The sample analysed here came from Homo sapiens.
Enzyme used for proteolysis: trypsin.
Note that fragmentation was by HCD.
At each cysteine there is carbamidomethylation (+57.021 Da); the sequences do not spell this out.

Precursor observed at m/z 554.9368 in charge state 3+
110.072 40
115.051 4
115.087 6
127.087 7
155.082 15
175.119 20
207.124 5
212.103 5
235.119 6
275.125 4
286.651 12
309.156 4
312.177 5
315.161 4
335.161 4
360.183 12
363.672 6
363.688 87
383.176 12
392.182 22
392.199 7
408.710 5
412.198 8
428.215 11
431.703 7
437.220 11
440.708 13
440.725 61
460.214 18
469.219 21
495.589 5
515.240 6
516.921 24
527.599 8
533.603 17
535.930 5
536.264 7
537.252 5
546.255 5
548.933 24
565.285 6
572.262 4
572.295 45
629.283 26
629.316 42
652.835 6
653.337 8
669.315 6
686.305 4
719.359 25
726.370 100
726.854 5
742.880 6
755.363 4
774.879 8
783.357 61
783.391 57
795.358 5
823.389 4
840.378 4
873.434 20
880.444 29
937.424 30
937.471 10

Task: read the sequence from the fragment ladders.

From precursor m/z 554.9368 and charge 3+, the neutral mass comes to 1661.789 Da.

The y series goes from the C-terminus, and its starting value is water plus a proton (19.018):
y1 175.119: +156.101 = R
y2 312.177: +137.058 = H
y4 572.295: +260.118 = a gap consistent with L/I + M(+15.99), or P + Y
y5 629.316: +57.021 = G
y6 726.370: +97.054 = P
y7 783.391: +57.021 = G
y8 880.444: +97.053 = P
y9 937.471: +57.027 = G
Taking the last y ion from MH+ leaves 725.32 = a stretch that the mass alone does not identify

Reading from the N-terminal end, the b series starts at a proton (1.007):
b 115.051: +114.044 = a gap consistent with N, or G + G
b 212.103: +97.052 = P
b 515.240: +303.137 = a gap consistent with M(+15.99) + R
b 572.262: +57.022 = G
b 629.283: +57.021 = G
b 783.357: +154.074 = a gap consistent with G + P
b 937.424: +154.067 = a gap consistent with G + P

The complement of y 937.471 lies 97.05 from b 629.283: P

Result: [114.044]P[303.137]GGPGPGPG[260.118]HR, incomplete where a mass is shown.

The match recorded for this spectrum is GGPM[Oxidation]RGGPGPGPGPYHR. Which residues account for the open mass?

114.044: GG, 114.043 by calculation
303.137: M[Oxidation]R, 303.137 by calculation
260.118: PY, 260.116 by calculation
Its calculated mass is 1661.784 Da, and the precursor gives 1661.789.

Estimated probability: 0.99
Explained peaks: 175.119 [y1+], 312.177 [y2+], 572.295 [y4+], 286.651 [y4++], 629.316 [y5+], 315.161 [y5++], 726.370 [y6+], 363.688 [y6++], 783.391 [y7+], 392.199 [y7++], 880.444 [y8+], 440.725 [y8++], 937.471 [y9+], 652.835 [y13++], 774.879 [y15++], 516.921 [y15+++], 535.930 [y16+++], 115.051 [b2+], 212.103 [b3+], 515.240 [b5+], 572.262 [b6+], 629.283 [b7+], 363.672 [b8++], 783.357 [b9+], 392.182 [b9++], 440.708 [b10++], 937.424 [b11+], 469.219 [b11++], 546.255 [b13++], 742.880 [y15-CH4SO++], 565.285 [b7-CH4SO+], 719.359 [b9-CH4SO+], 383.176 [b9-H2O++], 431.703 [b10-H2O++], 873.434 [b11-CH4SO+], 460.214 [b11-H2O++], 537.252 [b13-H2O++], 755.363 [a9+], 533.603 [parent-CH4SO+++], 548.933 [parent-H2O+++], 127.087 [internal-GP-CO], 155.082 [internal-GP], 309.156 [internal-GPGP], 110.072 [immonium H], 536.264 [y16+++ iso1], 653.337 [y13++ iso1]